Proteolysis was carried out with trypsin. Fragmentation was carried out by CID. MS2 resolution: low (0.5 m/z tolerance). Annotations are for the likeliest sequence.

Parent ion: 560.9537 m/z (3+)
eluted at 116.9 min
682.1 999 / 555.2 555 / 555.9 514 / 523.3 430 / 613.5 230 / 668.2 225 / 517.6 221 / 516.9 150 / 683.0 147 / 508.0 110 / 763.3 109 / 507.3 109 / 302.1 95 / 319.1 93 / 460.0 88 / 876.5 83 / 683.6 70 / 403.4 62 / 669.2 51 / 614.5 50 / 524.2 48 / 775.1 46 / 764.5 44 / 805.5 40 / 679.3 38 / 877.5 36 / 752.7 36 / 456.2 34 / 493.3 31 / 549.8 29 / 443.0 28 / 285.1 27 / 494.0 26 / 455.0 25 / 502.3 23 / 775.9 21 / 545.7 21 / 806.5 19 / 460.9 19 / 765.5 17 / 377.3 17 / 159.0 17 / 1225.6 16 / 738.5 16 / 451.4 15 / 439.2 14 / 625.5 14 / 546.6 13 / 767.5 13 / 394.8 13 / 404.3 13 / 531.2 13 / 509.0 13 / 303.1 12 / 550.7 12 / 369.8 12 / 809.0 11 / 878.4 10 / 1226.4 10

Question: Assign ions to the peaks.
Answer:
- 319.1: y2
- 456.2: y3
- 555.2: y4
- 668.2: y5
- 805.5: y6
- 460.0: y7^2+
- 763.3: b4
- 876.5: b5
- 507.3: b6^2+
- 1225.6: b8
- 613.5: b8^2+
- 682.1: b9^2+
- 775.1: b10^2+
- 516.9: b10^3+
- 302.1: y2-17
- 159.0: immonium W
- 669.2: y5 isotope
- 764.5: b4 isotope
- 806.5: y6 isotope
- 877.5: b5 isotope

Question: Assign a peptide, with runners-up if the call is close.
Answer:
  [+229.1629]-FPC[+57.0215]ELHLVHWN, near certain